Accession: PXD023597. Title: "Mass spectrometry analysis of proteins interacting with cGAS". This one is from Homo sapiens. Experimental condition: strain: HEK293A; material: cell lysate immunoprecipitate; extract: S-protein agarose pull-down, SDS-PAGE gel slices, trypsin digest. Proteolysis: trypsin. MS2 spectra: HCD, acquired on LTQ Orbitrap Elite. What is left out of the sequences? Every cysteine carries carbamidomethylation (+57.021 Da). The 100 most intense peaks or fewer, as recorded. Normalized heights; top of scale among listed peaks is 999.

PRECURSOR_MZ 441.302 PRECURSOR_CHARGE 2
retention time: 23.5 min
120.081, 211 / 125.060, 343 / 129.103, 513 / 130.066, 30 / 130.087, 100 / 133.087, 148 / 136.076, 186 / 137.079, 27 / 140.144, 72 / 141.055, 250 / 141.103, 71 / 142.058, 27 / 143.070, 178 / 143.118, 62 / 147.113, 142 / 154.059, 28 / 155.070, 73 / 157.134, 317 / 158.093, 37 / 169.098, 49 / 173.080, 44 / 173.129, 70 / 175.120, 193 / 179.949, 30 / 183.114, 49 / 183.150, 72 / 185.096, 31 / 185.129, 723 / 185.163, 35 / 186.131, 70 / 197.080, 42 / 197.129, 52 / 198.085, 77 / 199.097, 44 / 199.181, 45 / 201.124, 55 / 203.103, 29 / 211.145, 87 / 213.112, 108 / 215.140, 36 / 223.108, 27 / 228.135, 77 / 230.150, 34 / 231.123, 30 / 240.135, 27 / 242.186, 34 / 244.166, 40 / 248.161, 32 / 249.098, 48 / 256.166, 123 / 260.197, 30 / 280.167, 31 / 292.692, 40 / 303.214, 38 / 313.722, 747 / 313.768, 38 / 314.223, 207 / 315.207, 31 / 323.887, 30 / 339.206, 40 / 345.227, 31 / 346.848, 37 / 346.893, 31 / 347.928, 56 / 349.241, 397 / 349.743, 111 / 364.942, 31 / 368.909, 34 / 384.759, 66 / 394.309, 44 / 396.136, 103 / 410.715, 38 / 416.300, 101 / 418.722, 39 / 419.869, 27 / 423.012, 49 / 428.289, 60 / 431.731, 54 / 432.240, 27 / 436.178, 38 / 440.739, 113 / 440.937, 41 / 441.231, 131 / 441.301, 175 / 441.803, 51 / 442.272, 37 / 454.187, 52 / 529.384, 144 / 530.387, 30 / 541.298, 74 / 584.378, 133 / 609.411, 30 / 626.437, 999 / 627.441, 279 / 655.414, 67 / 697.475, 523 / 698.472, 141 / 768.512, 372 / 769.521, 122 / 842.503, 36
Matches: {"LAAPLLKR": 0.99}
Calculated mass: 880.5858 Da
Intensity explained: 54%
Source protein: Delta-1-pyrroline-5-carboxylate synthase (ALDH18A1, P54886)
Position in protein: 418-425
Measured neutral mass: 880.589 Da
Order taken from the database: none
Assigned peaks: 141.10 = internal AP-CO; 157.13 = a(2); 158.09 = y(1)-NH3; 169.10 = internal AP; 175.12 = y(1); 183.15 = internal PL-CO; 185.13 = b(2); 186.13 = b(2) 13C; 211.15 = internal PL; 240.14 = internal AAP; 242.19 = internal LK; 256.17 = b(3); 303.21 = y(2); 313.72 = y(5)^2; 314.22 = y(5)^2 13C; 349.24 = y(6)^2; 349.74 = y(6)^2 13C; 384.76 = y(7)^2; 416.30 = y(3); 441.30 = prec^2; 441.80 = prec^2 13C; 529.38 = y(4); 530.39 = y(4) 13C; 609.41 = y(5)-NH3; 626.44 = y(5); 627.44 = y(5) 13C; 697.48 = y(6); 768.51 = y(7); 769.52 = y(7) 13C